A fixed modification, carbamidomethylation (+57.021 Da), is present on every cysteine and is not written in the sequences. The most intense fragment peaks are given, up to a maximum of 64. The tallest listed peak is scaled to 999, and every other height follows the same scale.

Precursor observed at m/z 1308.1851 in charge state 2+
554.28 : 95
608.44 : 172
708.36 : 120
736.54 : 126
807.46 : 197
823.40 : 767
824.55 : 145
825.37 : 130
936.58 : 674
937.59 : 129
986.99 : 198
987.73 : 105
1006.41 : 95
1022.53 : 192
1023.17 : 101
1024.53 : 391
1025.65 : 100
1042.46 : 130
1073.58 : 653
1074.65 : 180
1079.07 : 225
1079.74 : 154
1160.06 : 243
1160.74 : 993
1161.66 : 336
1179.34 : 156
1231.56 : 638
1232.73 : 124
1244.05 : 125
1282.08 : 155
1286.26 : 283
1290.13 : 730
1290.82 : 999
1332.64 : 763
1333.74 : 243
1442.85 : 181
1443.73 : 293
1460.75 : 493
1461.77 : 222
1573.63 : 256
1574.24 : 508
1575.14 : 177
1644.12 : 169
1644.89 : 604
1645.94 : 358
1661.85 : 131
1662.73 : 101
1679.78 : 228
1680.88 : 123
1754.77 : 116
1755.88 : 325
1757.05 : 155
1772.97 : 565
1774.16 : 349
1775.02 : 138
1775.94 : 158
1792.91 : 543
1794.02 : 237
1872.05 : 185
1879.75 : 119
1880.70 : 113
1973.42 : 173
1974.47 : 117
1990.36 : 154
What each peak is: 608.44 y5, 736.54 y6, 823.40 y7, 936.58 y8, 1073.58 y9, 1160.74 y10, 1231.56 y11, 1332.64 y12, 1460.75 y13, 1573.63 y14, 1644.89 y15, 1772.97 y16, 1872.05 y17, 986.99 y18(2+), 1022.53 y19(2+), 1079.07 y20(2+), 1179.34 y22(2+), 1244.05 y23(2+), 1042.46 b10, 1679.78 b16, 1792.91 b17, 1879.75 b18, 1443.73 y13-NH3, 554.28 b5-H2O, 1024.53 b10-H2O, 1661.85 b16-H2O, 824.55 y7 iso1, 937.59 y8 iso1, 1074.65 y9 iso1, 1161.66 y10 iso1, 1232.73 y11 iso1, 1333.74 y12 iso1, 1461.77 y13 iso1, 1645.94 y15 iso1, 1662.73 b16-H2O iso1, 1680.88 b16 iso1, 1774.16 y16 iso1, 1794.02 b17 iso1, 1880.70 b18 iso1
Proposed sequence: EETVLATVQALQTASHLSQQADLR[Label:13C(6)] (confident)
Monoisotopic mass: 2614.3658 Da; Explained intensity: 68%; Cleavages seen: 18 of 23; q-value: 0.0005; Observed mass: 2614.356 Da; Order not shown by the fragments: T3-V4, Q20-R24

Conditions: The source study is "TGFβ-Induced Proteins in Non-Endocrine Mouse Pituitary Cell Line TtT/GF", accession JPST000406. Material from Mus musculus was analysed. The sample: strain: TtT/GF; material: cultured cells; silac mix: vehicle (light) and TGFβ (heavy); fraction: fraction 3. For digestion, trypsin was used. Run on LTQ Orbitrap. Expect fragment mass errors of up to 0.5 m/z.